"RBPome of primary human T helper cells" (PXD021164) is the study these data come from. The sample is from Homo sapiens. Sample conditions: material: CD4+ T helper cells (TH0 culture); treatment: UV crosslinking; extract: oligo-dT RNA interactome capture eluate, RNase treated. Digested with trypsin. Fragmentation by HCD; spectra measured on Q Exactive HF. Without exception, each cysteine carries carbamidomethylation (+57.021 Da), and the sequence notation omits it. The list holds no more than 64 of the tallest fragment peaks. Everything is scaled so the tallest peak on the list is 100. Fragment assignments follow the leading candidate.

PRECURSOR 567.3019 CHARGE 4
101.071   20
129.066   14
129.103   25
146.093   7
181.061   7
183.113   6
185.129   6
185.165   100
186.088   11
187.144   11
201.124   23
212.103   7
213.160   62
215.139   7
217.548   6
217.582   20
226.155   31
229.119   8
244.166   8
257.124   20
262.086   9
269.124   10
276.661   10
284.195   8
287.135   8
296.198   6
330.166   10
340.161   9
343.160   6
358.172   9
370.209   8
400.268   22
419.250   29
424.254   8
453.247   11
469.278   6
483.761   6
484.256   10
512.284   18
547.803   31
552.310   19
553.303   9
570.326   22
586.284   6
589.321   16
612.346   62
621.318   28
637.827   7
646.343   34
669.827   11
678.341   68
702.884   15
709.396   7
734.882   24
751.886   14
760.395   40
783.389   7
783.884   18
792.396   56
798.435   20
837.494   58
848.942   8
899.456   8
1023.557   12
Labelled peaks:
101.071 Q immonium
129.066 internal AG
129.103 y1-18
185.129 internal LA
185.165 a2
186.088 internal GQ
187.144 internal TL-28
201.124 internal LD-28
213.160 b2
215.139 internal TL
226.155 y2-18
229.119 internal LD
244.166 y2
257.124 internal AGQ
262.086 internal NM(ox)
269.124 internal GQT-18
284.195 b3
287.135 internal GQT
330.166 internal TLD
343.160 internal DIN
358.172 internal AGQT
370.209 internal LAGQ
400.268 y3
419.250 y7^2
469.278 b5
512.284 y9^2
547.803 y10^2
552.310 b6-18
553.303 b6-17
570.326 b6
589.321 y11-64^2
612.346 y5
621.318 y11^2
646.343 y12-64^2
669.827 y12-17^2
678.341 y12^2
702.884 y13-64^2
734.882 y13^2
760.395 y14-64^2
783.389 y14-18^2
783.884 y14-17^2
792.396 y14^2
798.435 b8
837.494 y7
848.942 y15^2
899.456 y16^2
1023.557 y9
Ranked matches:
* VLAGQTLDINM(ox)AGEPKPDRPK | very strong, 99%
Modifications: oxidation on M11
Chemical formula: C97H164N28O32S
Calculated monoisotopic mass: 2265.1787 Da
Explained intensity: 88%
Backbone bonds with an ion: 14 of 20
Protein match: RNA-binding protein Raly (RALY, Q9UKM9)
Protein positions: 79-99
Organism: Homo sapiens
Observed mass: 2265.178 Da